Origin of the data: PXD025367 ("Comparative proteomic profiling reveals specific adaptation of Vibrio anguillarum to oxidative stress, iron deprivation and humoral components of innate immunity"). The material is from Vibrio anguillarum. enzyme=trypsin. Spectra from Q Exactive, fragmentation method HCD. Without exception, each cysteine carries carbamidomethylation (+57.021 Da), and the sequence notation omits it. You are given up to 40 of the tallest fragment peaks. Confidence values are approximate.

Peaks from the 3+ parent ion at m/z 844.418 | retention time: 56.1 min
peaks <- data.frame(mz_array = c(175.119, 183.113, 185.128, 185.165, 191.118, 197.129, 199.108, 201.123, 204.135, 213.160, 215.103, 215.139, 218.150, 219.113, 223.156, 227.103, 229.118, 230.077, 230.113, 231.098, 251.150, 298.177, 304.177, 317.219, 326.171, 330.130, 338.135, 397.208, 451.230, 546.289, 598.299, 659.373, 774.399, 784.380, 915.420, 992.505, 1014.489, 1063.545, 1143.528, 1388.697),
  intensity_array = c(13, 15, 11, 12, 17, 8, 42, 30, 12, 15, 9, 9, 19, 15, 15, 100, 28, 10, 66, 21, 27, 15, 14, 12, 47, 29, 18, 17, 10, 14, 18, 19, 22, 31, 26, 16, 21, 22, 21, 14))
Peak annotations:
201.123	y2-NH3+
218.150	y2+
223.156	a2+
251.150	b2+
304.177	b3-H2O+
317.219	y3+
326.171	internal VEP
397.208	internal PEVA
451.230	b4+
546.289	y5+
598.299	b5+
659.373	y6+
774.399	y7+
784.380	b6+
915.420	b7+
992.505	y9+
1014.489	b8+
1063.545	y10+
1143.528	b9+
1388.697	y13+
Peptide: HLAEFWMVEPEVAFADLNDVAK
Confidence: high, 99%
Modifications: none
Molecular formula: C117H171N27O34S
Theoretical neutral mass: 2530.2202 Da
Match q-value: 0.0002
Protein: Asparagine--tRNA ligase (asnS, A0AAW4AYU3)
Taxon: Vibrio anguillarum
Observed mass: 2530.232 Da
Order not shown by the fragments: H1-L2, A3-E4, P10-V12, F14-A15, N18-D19, A21-K22